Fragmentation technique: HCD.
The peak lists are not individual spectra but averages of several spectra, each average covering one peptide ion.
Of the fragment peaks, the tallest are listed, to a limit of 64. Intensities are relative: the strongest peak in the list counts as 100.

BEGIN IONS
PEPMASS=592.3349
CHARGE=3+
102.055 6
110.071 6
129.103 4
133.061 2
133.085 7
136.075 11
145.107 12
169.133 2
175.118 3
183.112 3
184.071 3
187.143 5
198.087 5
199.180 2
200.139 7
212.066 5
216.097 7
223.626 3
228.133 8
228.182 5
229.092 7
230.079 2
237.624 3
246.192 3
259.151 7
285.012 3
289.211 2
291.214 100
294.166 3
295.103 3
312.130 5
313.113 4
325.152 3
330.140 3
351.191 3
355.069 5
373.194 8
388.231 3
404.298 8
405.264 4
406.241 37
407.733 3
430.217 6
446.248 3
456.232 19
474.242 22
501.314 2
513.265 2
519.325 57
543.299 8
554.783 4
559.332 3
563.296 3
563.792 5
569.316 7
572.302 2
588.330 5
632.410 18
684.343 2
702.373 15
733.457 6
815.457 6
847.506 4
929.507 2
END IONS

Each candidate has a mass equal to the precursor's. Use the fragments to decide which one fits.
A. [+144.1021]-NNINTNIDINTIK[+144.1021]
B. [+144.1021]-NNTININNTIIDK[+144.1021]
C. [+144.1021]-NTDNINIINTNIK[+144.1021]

B
Ion matches (b and y): 6 for A, 9 for B and 6 for C.

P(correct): 99%
Assigned peaks: whole tag at 145.107 | internal NT-H2O at 198.087 | internal IN-CO at 200.139 | internal NT at 216.097 | internal IN at 228.133 | internal NN at 229.092 | b1 at 259.151 | y1 at 291.214 | internal NNT-H2O at 312.130 | internal NNT at 330.140 | b2 at 373.194 | y2-H2O at 388.231 | y2 at 406.241 | a3 at 446.248 | b3-H2O at 456.232 | b3 at 474.242 | y3-H2O at 501.314 | y3 at 519.325 | b4-H2O at 569.316 | y4 at 632.410 | b5-NH3 at 684.343 | y5 at 733.457 | y6 at 847.506